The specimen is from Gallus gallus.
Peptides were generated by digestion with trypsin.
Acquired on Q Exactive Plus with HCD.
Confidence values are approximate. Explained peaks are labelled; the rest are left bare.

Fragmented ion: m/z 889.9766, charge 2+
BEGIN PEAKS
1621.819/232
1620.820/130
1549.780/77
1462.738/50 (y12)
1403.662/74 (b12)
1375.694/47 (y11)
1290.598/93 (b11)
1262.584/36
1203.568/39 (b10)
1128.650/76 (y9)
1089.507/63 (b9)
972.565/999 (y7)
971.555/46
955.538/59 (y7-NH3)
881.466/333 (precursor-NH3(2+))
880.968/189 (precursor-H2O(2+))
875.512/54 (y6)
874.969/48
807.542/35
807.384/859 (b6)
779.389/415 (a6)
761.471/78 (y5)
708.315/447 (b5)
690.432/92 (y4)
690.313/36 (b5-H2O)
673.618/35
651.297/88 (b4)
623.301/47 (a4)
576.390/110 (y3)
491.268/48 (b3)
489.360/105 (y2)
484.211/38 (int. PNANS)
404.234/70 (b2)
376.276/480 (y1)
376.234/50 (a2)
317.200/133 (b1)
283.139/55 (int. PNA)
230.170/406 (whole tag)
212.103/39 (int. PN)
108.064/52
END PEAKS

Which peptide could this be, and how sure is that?
#1 [TMT6plex]-SSSC[Carbamidomethyl]GVPNANSIK[TMT6plex] (very strong)

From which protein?
Smoothelin (SMTN, A0A8V0ZU10), residues 821 to 833.

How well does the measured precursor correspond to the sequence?
Computed m/z 889.9772, giving -0.7 ppm error.

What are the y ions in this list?
y1, y2, y3, y4, y5, y6, y7, y9, y11 and y12.

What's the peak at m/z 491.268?
Ion b3 is the peak at m/z 491.268: the first 3 residues (SSS), charge 1+.